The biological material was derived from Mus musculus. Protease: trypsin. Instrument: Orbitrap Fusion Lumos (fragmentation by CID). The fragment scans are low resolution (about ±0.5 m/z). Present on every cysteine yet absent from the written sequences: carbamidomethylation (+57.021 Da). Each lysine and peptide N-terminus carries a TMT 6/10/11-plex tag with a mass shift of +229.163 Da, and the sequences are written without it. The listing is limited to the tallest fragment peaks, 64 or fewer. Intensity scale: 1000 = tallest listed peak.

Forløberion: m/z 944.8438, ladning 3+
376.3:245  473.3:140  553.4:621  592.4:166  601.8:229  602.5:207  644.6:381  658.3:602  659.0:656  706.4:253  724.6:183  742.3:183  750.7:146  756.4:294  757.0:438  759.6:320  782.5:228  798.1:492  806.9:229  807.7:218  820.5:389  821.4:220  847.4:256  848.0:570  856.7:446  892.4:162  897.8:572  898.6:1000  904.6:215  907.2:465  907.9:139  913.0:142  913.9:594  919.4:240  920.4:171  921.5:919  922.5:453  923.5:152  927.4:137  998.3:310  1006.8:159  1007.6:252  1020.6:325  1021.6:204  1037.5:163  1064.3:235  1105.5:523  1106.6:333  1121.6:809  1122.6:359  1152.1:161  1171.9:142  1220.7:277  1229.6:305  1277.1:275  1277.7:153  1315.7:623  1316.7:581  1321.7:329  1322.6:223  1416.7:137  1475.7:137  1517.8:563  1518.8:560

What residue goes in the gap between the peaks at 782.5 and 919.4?
The step is 136.9; histidine (H) has residue mass 137.1 and matches it.

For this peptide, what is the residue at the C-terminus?
K = lysine.

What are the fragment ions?
m/z 376.3: y1
m/z 473.3: y2-H2O
m/z 553.4: b7(2+)
m/z 592.4: y3
m/z 601.8: b8(2+)
m/z 658.3: b9(2+)
m/z 706.4: y4
m/z 756.4: b11(2+)
m/z 759.6: y12(2+)
m/z 782.5: b4
m/z 798.1: b12-H2O(2+)
m/z 806.9: b12(2+) or y13-H2O(2+)
m/z 820.5: y5
m/z 821.4: y5 M+1
m/z 847.4: b13-H2O(2+)
m/z 856.7: b13(2+)
m/z 907.2: b14(2+)
m/z 919.4: b5
m/z 920.4: b5 M+1
m/z 921.5: y6
m/z 922.5: y6 M+1
m/z 1020.6: y7
m/z 1021.6: y7 M+1
m/z 1064.3: b17(2+)
m/z 1105.5: b7
m/z 1106.6: b7 M+1
m/z 1121.6: y8
m/z 1122.6: y8 M+1
m/z 1171.9: b19(2+)
m/z 1220.7: y9
m/z 1229.6: b20(2+)
m/z 1315.7: b9
m/z 1316.7: b9 M+1
m/z 1321.7: y10
m/z 1322.6: y10 M+1
m/z 1517.8: y12
m/z 1518.8: y12 M+1

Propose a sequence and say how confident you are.
EIYFHGEPIPVTVTVTNNTDK
Conf.: very strong, 99%
Other possibilities: n/a

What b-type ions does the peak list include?
b4, b5, b7, b8, b9, b11, b13, b14, b17, b19 and b20.

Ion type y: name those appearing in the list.
y1, y3, y4, y5, y6, y7, y8, y9, y10 and y12.